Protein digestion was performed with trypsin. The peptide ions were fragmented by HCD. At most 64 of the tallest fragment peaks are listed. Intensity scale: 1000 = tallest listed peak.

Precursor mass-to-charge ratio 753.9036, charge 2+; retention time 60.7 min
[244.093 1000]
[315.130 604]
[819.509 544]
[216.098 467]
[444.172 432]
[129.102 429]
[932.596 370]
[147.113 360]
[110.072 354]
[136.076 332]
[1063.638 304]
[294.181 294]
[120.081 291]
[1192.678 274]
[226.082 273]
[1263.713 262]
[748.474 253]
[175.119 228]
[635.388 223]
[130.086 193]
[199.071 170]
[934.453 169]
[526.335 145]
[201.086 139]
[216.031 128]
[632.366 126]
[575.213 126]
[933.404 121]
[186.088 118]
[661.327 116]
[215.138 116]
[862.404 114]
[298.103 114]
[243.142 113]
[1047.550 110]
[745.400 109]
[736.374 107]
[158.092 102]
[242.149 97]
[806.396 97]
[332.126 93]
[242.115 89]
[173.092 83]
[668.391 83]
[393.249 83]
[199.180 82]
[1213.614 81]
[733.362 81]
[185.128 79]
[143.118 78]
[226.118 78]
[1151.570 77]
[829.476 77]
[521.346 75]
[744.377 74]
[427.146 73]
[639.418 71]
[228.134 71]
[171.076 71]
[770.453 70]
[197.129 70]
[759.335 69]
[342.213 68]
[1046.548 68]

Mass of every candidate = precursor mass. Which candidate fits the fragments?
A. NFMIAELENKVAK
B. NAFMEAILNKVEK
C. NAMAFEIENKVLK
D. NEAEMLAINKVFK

NEAEMLAINKVFK (D). b and y ion matches: 1 for A, 2 for B, 2 for C and 18 for D.

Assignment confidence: confident
Assignments:
147.113,y1
294.181,y2
393.249,y3
521.346,y4
635.388,y5
748.474,y6
819.509,y7
932.596,y8
1063.638,y9
1192.678,y10
1263.713,y11
632.366,y11^2+
244.093,b2
315.130,b3
444.172,b4
575.213,b5
759.335,b7
1213.614,b11
129.102,y1-H2O
130.086,y1-NH3
226.082,b2-H2O
298.103,b3-NH3
427.146,b4-NH3
216.098,a2
173.092,EA-CO internal
185.128,LA internal
201.086,EA internal
228.134,IN internal
332.126,AEM internal
342.213,NKV internal
120.081,imm(F)